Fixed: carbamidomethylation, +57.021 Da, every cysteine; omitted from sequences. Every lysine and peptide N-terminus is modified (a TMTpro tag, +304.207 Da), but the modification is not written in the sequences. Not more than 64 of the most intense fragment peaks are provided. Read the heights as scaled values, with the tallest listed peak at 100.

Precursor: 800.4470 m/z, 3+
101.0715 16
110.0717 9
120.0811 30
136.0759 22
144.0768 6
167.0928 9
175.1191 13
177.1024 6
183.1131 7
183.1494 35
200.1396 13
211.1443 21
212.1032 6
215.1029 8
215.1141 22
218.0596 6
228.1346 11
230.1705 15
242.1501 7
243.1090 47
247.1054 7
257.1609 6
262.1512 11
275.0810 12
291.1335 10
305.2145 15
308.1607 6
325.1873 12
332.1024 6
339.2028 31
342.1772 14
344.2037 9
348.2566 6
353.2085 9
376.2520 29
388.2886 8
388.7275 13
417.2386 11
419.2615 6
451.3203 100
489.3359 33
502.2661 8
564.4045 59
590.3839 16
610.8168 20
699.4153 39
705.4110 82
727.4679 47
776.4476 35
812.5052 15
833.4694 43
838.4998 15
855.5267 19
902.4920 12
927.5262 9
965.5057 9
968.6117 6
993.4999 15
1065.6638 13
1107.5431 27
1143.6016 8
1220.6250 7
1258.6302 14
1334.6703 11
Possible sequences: {"ALTDAGCNLNPLQYIK": "99%"}
PTMs: only the fixed ones | Formula: C94[13C]14H177N23[15N]4O31S | Calculated mass: 2398.3176 Da | Precursor mass error: +0.7 ppm | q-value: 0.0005 | Protein: Sec1 family domain-containing protein 1 (SCFD1, Q8WVM8) | Residues: 479-494 | Protein's organism: Homo sapiens | Residues whose order the peaks leave open: none
Explained peaks:
451.3203,y1
705.4110,b4
564.4045,y2
727.4679,y3
833.4694,b6
776.4476,b5
183.1494,int. PL-CO
489.3359,b2
339.2028,int. PLQ
376.2520,b1
1107.5431,b8
136.0759,immonium Y
211.1443,int. PL
855.5267,y4
101.0715,immonium Q
590.3839,b3
305.2145,tag ion
993.4999,b7
838.4998,y4-NH3
342.1772,int. NLN
200.1396,int. NL-CO
1065.6638,y6
325.1873,int. LNP
275.0810,int. CN
1334.6703,b10
228.1346,int. NL
965.5057,a7
502.2661,int. PLQY
1220.6250,b9
242.1501,int. LQ
212.1032,int. NP
348.2566,a1
218.0596,int. GC
332.1024,int. GCN
968.6117,y5

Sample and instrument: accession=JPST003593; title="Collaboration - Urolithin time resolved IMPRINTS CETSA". Sample species: Homo sapiens. Proteins were digested with trypsin. Fragment spectra were generated by HCD and measured on Q Exactive.